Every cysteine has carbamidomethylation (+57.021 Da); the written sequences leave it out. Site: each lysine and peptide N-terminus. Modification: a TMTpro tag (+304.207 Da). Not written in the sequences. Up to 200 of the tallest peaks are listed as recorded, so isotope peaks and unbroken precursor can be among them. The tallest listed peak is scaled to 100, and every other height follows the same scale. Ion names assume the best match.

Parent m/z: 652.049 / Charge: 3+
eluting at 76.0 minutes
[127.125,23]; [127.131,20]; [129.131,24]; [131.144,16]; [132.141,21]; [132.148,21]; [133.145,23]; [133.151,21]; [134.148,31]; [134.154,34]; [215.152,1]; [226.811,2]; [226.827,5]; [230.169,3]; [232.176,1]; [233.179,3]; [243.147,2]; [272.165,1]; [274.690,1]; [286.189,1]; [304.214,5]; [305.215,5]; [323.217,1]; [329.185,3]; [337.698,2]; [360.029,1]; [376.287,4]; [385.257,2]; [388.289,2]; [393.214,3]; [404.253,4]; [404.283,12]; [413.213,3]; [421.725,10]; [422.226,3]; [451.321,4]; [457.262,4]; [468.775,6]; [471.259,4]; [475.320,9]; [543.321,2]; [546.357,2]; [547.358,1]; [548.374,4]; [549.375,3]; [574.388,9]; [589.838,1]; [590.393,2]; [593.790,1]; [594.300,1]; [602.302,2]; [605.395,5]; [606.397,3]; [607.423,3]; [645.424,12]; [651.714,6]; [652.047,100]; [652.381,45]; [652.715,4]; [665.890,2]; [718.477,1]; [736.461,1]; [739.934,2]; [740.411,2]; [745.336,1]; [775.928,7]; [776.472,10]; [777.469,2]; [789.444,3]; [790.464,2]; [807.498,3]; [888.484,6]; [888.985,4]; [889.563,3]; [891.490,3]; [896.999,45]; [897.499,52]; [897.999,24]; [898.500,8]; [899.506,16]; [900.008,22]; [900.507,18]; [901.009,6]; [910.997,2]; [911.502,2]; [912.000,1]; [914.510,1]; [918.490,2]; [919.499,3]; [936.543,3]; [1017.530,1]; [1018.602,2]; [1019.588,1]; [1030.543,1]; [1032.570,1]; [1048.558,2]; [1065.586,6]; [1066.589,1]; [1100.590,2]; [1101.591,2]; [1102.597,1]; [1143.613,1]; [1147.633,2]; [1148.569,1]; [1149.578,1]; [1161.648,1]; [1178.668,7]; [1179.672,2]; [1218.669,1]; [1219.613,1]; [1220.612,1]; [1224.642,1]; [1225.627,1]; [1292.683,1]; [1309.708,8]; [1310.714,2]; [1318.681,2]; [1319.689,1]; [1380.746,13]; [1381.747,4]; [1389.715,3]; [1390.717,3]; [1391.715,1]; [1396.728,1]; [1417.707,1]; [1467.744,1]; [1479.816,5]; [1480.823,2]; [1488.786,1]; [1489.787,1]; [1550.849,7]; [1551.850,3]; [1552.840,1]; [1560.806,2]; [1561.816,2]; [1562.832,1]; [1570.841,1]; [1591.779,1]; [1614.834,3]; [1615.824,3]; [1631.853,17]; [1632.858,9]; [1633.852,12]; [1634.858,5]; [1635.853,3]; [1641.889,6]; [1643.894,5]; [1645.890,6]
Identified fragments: 127.125 [reporter], 127.131 [reporter], 129.131 [reporter], 131.144 [reporter], 132.141 [reporter], 132.148 [reporter], 133.145 [reporter], 133.151 [reporter], 134.148 [reporter], 134.154 [reporter], 304.214 [y2++], 305.215 [tag ion], 376.287 [a1+], 404.253 [y4++], 404.283 [b1+], 468.775 [y5++], 475.320 [b2+], 574.388 [b3+], 589.838 [y7++], 590.393 [y2-NH3+], 607.423 [y2+], 645.424 [b4+], 652.047 [p+++], 652.381 [p+++ isotope], 652.715 [p+++ 2nd isotope], 736.461 [y3+], 740.411 [y10++], 775.928 [y11++], 776.472 [b5+], 777.469 [b5+ isotope], 807.498 [y4+], 936.543 [y5+], 1048.558 [y6-NH3+], 1065.586 [y6+], 1066.589 [y6+ isotope], 1147.633 [b8+], 1161.648 [y7-NH3+], 1178.668 [y7+], 1179.672 [y7+ isotope], 1218.669 [b9+], 1292.683 [y8-NH3+], 1309.708 [y8+], 1310.714 [y8+ isotope], 1380.746 [y9+], 1381.747 [y9+ isotope], 1479.816 [y10+], 1480.823 [y10+ isotope], 1550.849 [y11+], 1551.850 [y11+ isotope]
Peptide matches:
1) VAVAMIEEAEKR - confident, 99%
Modifications: only the fixed ones; Elemental formula: C73[13C]14H150N18[15N]4O25S; Theoretical neutral mass: 1953.1214 Da; Intensity explained: 56%; Protein match: Cystathionine beta-synthase (Bd3796, Q6MGX3); Location: 48-59; Taxon: Bdellovibrio bacteriovorus

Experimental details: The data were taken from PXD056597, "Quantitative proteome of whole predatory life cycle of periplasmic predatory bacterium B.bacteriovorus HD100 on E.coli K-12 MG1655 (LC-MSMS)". The sample was prepared from Bdellovibrio bacteriovorus HD100. Sample details: strain: HD100 and K-12 MG1655; material: cell pellet; genotype: wild type; medium: Ca/HEPES buffer. The digest was prepared with trypsin. Data acquired on Orbitrap Fusion Lumos.